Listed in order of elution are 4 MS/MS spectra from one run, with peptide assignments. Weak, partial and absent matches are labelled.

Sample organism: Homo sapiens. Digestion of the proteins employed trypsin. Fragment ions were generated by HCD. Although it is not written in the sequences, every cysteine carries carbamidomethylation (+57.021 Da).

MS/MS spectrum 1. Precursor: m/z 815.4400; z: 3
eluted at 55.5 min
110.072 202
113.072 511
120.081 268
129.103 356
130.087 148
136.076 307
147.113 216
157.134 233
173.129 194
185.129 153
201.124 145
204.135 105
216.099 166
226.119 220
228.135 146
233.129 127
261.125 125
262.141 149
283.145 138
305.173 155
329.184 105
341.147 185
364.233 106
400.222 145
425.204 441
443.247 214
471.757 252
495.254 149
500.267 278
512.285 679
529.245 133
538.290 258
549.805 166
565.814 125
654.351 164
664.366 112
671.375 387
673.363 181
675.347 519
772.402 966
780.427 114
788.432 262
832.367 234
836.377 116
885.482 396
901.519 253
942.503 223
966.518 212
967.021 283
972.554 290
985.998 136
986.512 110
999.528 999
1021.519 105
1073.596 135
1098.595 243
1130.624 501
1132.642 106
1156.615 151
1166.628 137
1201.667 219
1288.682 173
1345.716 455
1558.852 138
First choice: (ac)-AISQAPYLGGVGSAGTALLHIYDK [99%]
Observed mass: 2443.298 Da
Stretches of unproven order: A1-A5, P6-V11
Annotation: 110.072 is imm. H, 129.103 is y1-H2O, 130.087 is y1-NH3, 136.076 is imm. Y, 147.113 is y1, 216.099 is int GSA, 228.135 is int LGG, 262.141 is y2, 329.184 is int ISQ, 364.233 is int LLH, 400.222 is int ISQA, 425.204 is y3, 495.254 is b5-H2O, 529.245 is int HIYD, 538.290 is y4, 565.814 is y10++, 673.363 is y13++, 675.347 is y5, 788.432 is y6, 901.519 is y7, 966.518 is y19++, 967.021 is y19++ isotope, 972.554 is y8, 1073.596 is y9, 1130.624 is y10, 1156.615 is b12, 1201.667 is y11, 1288.682 is y12, 1345.716 is y13

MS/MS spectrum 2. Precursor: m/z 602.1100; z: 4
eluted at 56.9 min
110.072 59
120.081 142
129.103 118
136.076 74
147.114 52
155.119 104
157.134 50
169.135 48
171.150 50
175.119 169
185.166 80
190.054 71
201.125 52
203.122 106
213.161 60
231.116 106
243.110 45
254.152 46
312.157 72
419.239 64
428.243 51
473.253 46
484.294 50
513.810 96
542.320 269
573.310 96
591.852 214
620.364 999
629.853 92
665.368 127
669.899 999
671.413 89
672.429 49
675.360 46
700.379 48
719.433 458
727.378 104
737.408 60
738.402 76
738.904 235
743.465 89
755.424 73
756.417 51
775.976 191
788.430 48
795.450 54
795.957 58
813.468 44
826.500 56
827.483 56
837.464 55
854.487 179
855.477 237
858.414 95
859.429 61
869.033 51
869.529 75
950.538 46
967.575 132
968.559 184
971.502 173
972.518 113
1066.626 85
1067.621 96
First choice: LRNNGISVLVVGVGPVLSEGLRR selected as M+1 [50%]; else LRNN(deam)GISVLVVGVGPVLSEGLRR [35%]; else LRN(deam)NGISVLVVGVGPVLSEGLRR [5%]
Observed mass: 2404.411 Da (M+1 peak)
Annotation for the first candidate: 175.119 is y1, 185.166 is int VL-CO, 201.125 is int IS, 213.161 is int VL, 254.152 is int VGP, 419.239 is b8-NH3++, 484.294 is b9++, 513.810 is y9++, 542.320 is y10++, 591.852 is y11++, 620.364 is y12++, 669.899 is y13++, 700.379 is y6-NH3, 719.433 is y14++, 737.408 is b7-H2O, 738.402 is b7-NH3, 755.424 is b7, 775.976 is y15++, 813.468 is y7-NH3, 837.464 is b8-NH3, 854.487 is b8, 869.033 is y17++, 869.529 is y17++ isotope, 950.538 is b9-NH3, 967.575 is b9

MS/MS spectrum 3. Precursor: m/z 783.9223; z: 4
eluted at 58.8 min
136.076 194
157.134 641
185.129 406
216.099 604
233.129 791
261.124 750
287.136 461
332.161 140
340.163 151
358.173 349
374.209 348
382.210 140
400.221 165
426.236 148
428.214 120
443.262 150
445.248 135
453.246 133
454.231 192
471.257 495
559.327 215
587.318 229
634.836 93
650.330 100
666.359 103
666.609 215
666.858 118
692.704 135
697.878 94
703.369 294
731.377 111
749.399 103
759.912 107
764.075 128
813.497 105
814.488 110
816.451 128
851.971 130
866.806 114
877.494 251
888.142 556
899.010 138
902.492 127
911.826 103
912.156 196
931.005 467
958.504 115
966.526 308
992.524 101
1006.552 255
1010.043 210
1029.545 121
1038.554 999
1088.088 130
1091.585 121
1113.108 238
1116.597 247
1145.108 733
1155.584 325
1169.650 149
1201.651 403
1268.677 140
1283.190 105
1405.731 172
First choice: AISQAPYLGGVGSAGTALLHIYDKVM(ox)TVQR [99%]
Observed mass: 3131.660 Da
Stretches of unproven order: A1-I2, S3-Q4, M26-R30
Annotation: 136.076 is imm. Y, 157.134 is a2, 185.129 is b2, 216.099 is int SQ, 233.129 is int PY-CO, 261.124 is int PY, 287.136 is int SQA, 332.161 is int APY, 374.209 is int PYL, 382.210 is b4-H2O, 400.221 is b4, 443.262 is a5, 445.248 is int APYL, 453.246 is b5-H2O, 454.231 is b5-NH3, 471.257 is b5, 587.318 is int PYLGGV, 634.836 is y10++, 650.330 is y5, 692.704 is y19+++, 703.369 is y11++, 731.377 is b7, 749.399 is y6, 759.912 is y12++, 813.497 is y7-CH4SO, 816.451 is y13++, 851.971 is y14++, 877.494 is y7, 888.142 is y25+++, 899.010 is y16-CH4SO++, 902.492 is y15++, 911.826 is y26+++, 912.156 is y26+++ isotope, 931.005 is y16++, 958.504 is b10, 966.526 is y17++, 992.524 is y8, 1006.552 is y19-CH4SO++, 1010.043 is y18++, 1029.545 is y19-H2O++, 1038.554 is y19++, 1088.088 is y20++, 1091.585 is y9-CH4SO, 1113.108 is y22-CH4SO++, 1116.597 is y21++, 1145.108 is y22++, 1155.584 is y9, 1169.650 is y23-CH4SO++, 1201.651 is y23++, 1268.677 is y10, 1283.190 is y24++, 1405.731 is y11

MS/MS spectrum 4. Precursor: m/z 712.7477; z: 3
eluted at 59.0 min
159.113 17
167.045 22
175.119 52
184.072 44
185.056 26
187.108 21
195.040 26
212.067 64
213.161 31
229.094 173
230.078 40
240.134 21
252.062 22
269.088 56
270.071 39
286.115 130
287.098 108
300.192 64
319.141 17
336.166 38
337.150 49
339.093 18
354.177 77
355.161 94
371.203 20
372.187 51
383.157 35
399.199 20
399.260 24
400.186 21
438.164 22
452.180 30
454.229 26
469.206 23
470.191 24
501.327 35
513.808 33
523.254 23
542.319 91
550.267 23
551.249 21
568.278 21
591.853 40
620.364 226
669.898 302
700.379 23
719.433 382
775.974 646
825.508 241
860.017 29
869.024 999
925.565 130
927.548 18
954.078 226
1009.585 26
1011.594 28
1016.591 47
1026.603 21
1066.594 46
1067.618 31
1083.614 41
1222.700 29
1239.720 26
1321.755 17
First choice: NN(deam)GISVLVVGVGPVLSEGLRR [98%]
Observed mass: 2135.221 Da
Stretches of unproven order: P13-E17, G18-R20
Annotation: 159.113 is int SV-CO, 175.119 is y1, 187.108 is int SV, 212.067 is b2-H2O, 213.161 is int VL, 230.078 is b2, 269.088 is b3-H2O, 270.071 is b3-NH3, 287.098 is b3, 300.192 is int ISV, 372.187 is a4, 383.157 is b4-NH3, 399.260 is int SVLV, 400.186 is b4, 469.206 is b5-H2O, 470.191 is b5-NH3, 501.327 is y4, 513.808 is y9++, 542.319 is y10++, 568.278 is b6-H2O, 591.853 is y11++, 620.364 is y12++, 669.898 is y13++, 700.379 is y6-NH3, 719.433 is y14++, 775.974 is y15++, 825.508 is y16++, 860.017 is y17-H2O++, 869.024 is y17++, 925.565 is y18++, 954.078 is y19++, 1009.585 is y9-NH3, 1011.594 is y20++, 1026.603 is y9, 1066.594 is y10-NH3, 1222.700 is y12-NH3, 1239.720 is y12, 1321.755 is y13-NH3